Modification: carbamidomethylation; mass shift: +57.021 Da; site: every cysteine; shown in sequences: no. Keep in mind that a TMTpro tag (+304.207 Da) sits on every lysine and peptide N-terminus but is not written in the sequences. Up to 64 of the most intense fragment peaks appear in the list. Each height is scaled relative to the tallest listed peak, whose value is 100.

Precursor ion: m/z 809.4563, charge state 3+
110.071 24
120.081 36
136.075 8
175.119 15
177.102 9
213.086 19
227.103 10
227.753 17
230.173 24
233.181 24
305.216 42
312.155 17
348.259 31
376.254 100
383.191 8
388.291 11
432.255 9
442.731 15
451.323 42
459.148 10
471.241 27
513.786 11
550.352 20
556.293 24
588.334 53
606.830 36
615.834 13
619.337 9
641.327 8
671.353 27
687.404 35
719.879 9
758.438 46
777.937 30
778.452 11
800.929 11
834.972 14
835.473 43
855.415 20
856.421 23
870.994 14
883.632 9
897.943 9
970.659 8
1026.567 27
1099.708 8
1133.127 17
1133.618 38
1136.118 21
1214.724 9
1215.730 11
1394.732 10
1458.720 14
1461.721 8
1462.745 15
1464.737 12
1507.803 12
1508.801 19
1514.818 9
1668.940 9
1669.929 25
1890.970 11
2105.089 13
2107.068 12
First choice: APDVAPEEVDESKK
P(correct): 99%
PTMs: only the fixed ones; Molecular formula: C88[13C]21H179N19[15N]6O35; Share of listed intensity explained: 38%; Observed mass: 2425.347 Da; Order taken from the database: P2-D3, P6-V9
Fragment ions:
110.071 24 ?
120.081 36 ?
136.075 8 ?
175.119 15 ?
177.102 9 ?
213.086 19 ?
227.103 10 ?
227.753 17 ?
230.173 24 ?
233.181 24 ?
305.216 42 intact tag
312.155 17 int PDV
348.259 31 a1
376.254 100 b1
383.191 8 ?
388.291 11 ?
432.255 9 ?
442.731 15 ?
451.323 42 y1
459.148 10 ?
471.241 27 ?
513.786 11 ?
550.352 20 y4 2+
556.293 24 ?
588.334 53 b3
606.830 36 ?
615.834 13 ?
619.337 9 ?
641.327 8 ?
671.353 27 ?
687.404 35 b4
719.879 9 ?
758.438 46 b5
777.937 30 y8-NH3 2+
778.452 11 ?
800.929 11 ?
834.972 14 y9 2+
835.473 43 ?
855.415 20 ?
856.421 23 ?
870.994 14 ?
883.632 9 y2
897.943 9 ?
970.659 8 y3
1026.567 27 ?
1099.708 8 y4
1133.127 17 ?
1133.618 38 ?
1136.118 21 ?
1214.724 9 y5
1215.730 11 y5 isotope
1394.732 10 ?
1458.720 14 ?
1461.721 8 ?
1462.745 15 ?
1464.737 12 ?
1507.803 12 ?
1508.801 19 ?
1514.818 9 ?
1668.940 9 y9
1669.929 25 ?
1890.970 11 ?
2105.089 13 ?
2107.068 12 ?

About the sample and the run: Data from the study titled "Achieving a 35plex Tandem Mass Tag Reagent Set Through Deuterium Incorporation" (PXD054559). In terms of species, the sample is from Homo sapiens. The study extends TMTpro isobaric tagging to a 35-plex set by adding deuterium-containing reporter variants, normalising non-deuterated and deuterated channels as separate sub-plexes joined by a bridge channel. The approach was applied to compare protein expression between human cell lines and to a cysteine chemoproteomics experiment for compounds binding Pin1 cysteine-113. Experimental condition: material: cells. Cleavage enzyme: trypsin. Fragmentation = HCD.